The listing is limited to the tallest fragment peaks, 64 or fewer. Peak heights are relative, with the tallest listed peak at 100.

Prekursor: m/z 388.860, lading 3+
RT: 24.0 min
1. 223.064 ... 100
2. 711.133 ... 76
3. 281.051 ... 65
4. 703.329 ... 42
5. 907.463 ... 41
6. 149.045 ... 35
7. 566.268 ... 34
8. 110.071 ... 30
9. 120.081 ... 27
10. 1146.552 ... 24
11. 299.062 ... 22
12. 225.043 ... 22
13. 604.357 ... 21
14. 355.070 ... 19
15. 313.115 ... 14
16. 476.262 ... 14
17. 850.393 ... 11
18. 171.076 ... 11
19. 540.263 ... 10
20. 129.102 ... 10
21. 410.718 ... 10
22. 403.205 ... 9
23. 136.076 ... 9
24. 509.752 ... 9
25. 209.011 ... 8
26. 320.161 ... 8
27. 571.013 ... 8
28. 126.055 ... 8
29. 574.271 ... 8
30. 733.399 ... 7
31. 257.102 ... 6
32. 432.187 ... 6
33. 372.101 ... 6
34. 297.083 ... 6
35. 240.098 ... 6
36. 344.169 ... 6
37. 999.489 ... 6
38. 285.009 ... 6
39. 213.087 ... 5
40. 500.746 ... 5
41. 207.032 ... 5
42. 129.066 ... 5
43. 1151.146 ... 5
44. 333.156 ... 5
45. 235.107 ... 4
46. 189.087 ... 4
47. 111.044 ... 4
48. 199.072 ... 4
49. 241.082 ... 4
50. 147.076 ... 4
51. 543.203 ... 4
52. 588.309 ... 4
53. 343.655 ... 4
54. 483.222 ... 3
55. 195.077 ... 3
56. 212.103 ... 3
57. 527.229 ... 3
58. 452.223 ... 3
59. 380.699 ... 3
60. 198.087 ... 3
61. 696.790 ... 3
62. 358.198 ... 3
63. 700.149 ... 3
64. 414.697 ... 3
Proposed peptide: QESSEKRPGF
Match confidence: 0.99
Modified residues: none; Molecular formula: C49H77N15O18; Bonds covered: 7 of 9; Protein match: Inactive rhomboid protein 2 (RHBDF2, Q6PJF5); Location: 99-108; Organism: Homo sapiens; Neutral mass: 1163.558 Da
Peaks accounted for: imm F at 120.08 | b2-H2O at 240.10 | b2-NH3 at 241.08 | y3 at 320.16 | y6-H2O²⁺ at 358.20 | y7²⁺ at 410.72 | b7-NH3²⁺ at 414.70 | y4 at 476.26 | y9-H2O²⁺ at 509.75 | b5-H2O at 543.20 | y5 at 604.36 | y6 at 733.40 | y8 at 907.46 | b9 at 999.49

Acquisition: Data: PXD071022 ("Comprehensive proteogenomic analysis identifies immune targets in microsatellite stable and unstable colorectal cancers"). The sample analysed here came from Homo sapiens. Sample details: material: primary tumor tissue (rectum); clinical group: rectum adenocarcinoma; extract: HLA class I peptides (W6/32 immunoprecipitation). Digestion enzyme: none used. Acquisition was done on Orbitrap Ascend.